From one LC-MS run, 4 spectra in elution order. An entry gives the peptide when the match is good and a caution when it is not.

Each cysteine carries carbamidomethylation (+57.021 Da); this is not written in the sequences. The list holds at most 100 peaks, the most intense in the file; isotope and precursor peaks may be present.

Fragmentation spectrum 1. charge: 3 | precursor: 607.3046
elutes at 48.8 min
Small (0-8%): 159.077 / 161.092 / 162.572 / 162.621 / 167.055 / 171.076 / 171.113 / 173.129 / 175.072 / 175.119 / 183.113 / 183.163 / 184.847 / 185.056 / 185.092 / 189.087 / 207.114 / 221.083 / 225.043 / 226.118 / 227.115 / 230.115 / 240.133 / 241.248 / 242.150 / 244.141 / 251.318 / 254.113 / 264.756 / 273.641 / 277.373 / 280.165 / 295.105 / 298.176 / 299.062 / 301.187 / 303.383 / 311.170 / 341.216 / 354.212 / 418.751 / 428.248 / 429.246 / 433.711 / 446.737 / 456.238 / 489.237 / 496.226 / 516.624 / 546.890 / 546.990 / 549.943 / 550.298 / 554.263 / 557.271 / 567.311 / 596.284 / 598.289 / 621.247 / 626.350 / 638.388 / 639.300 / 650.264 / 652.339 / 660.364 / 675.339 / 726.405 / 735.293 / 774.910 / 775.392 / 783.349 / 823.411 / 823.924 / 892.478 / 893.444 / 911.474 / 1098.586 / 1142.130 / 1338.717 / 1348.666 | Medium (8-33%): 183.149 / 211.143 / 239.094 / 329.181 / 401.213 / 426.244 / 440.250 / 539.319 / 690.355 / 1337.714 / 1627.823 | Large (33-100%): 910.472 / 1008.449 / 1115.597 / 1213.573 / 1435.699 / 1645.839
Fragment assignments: y(1) = 175.119; y(3) = 401.213; y(6) = 783.349; y(8) = 1008.449; y(9)(2+) = 554.263; y(12) = 1348.666; y(13) = 1435.699; y(14)(2+) = 774.910; y(15) = 1645.839; b(2) = 175.072; b(16)(2+) = 823.411; y(5)-H3PO4 = 557.271; y(8)-H3PO4 = 910.472; y(8)-NH3(2+) = 496.226; y(13)-H3PO4 = 1337.714; y(15)-H2O = 1627.823; b(3)-H2O = 254.113; internal-SAA = 230.115; internal-AAV = 242.150; internal-SPL-H2O = 280.165; internal-SPL = 298.176; internal-SAAV = 329.181; internal-PQK = 354.212; internal-PLSAA = 440.250; internal-PLSAAV = 539.319; y(8)-H3PO4 isotope = 911.474; y(13)-H3PO4 isotope = 1338.717
Sequences that fit:
* SSPLSAAVVPQKSS(+79.97)PER | leaning, 75%
* SSPLSAAVVPQKS(+79.97)SPER | doubtful, 20%
Protein: Zinc finger CCCH domain-containing protein 11A (zc3h11a, A0A6P6L0E6)

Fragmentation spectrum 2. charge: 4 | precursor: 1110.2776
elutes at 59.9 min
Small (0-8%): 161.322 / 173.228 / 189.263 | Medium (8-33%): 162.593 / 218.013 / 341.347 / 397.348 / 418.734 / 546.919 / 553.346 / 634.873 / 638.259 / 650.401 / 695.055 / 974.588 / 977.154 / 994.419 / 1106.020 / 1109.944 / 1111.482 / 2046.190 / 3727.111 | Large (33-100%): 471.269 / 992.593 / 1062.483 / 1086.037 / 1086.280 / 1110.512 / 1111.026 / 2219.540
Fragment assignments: y(4) = 471.269; y(5) = 638.259; y(8) = 994.419; b(9) = 992.593; b(10)(2+) = 553.346; b(11)(2+) = 634.873; b(9)-H2O = 974.588; p-NH3(4+) = 1106.020; p(2+) = 2219.540
Sequences that fit:
* RRPTPATLVIYNEPSASGDDKQTTSNQTEAQSDQLS(+79.97)PAQR | tentative, 60%
* anything else | tentative, 40%

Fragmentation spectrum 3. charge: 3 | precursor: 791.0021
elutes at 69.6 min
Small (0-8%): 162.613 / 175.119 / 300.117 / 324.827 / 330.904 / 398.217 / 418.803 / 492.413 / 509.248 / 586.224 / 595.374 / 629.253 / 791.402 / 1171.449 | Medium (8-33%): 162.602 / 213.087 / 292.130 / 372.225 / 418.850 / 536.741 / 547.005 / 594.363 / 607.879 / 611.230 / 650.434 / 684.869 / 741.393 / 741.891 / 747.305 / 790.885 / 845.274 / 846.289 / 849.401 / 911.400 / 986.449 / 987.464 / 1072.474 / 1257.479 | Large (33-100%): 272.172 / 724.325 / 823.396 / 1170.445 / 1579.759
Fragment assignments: y(1) = 175.119; y(2) = 272.172; y(7) = 845.274; y(10) = 1170.445; y(11) = 1257.479; y(11)(2+) = 629.253; b(6) = 611.230; b(7) = 724.325; b(8) = 823.396; b(9) = 986.449; y(4)-H3PO4 = 398.217; y(7)-H3PO4 = 747.305; y(10)-H3PO4 = 1072.474; y(10)-H3PO4(2+) = 536.741; internal-PD = 213.087; internal-YQ = 292.130; internal-SPD = 300.117; y(10) isotope = 1171.449
Sequences that fit:
* TDHGAEIVYQSPDISM(+15.99)DGS(+79.97)PR | confident, 98%
Theoretical neutral mass: 2369.9835 Da

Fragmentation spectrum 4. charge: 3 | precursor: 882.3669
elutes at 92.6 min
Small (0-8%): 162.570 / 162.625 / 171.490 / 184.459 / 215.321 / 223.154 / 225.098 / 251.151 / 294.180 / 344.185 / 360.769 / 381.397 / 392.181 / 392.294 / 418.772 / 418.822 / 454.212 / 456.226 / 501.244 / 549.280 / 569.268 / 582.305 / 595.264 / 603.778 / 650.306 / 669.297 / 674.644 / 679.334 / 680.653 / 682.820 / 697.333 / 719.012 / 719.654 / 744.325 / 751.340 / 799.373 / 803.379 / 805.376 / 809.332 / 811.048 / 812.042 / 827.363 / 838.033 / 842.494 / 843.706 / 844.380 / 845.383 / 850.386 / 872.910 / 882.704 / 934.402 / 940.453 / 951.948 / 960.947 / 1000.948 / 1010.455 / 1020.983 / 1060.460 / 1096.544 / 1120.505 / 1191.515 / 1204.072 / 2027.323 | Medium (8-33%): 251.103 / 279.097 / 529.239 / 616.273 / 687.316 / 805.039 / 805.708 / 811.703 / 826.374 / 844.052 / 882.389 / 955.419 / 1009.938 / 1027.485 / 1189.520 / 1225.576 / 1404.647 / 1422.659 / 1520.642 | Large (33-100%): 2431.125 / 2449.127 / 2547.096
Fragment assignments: y(2) = 294.180; y(3) = 454.212; y(4) = 582.305; y(5) = 697.333; y(6) = 826.374; y(7) = 955.419; y(12) = 1520.642; b(2) = 279.097; b(3) = 392.181; b(4) = 529.239; b(5) = 616.273; b(6) = 687.316; b(7) = 744.325; y(9)-H3PO4(2+) = 569.268; y(12)-H3PO4 = 1422.659; y(18)-H3PO4(2+) = 1009.938; b(6)-H2O = 669.297; b(8)-H2O = 827.363; b(9)-H2O = 940.453; b(10)-H3PO4 = 1027.485; b(12)-H3PO4 = 1225.576; a(2) = 251.103; a(4) = 501.244
Sequences that fit:
* DYLHSAGTIS(+79.97)PTSS(+79.97)LEEDKCFK | tentative, 50%
* DYLHSAGT(+79.97)ISPTSS(+79.97)LEEDKCFK | doubtful, 35%
* DYLHSAGTIS(+79.97)PTS(+79.97)SLEEDKCFK | doubtful, 5%

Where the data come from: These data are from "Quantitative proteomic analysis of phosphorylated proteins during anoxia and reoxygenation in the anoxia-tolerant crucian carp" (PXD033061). organism=Carassius carassius. Sample details: material: brain; extract: phosphopeptides (TiO2 enrichment). The enzyme used for digestion was trypsin. Spectra were acquired on Q Exactive.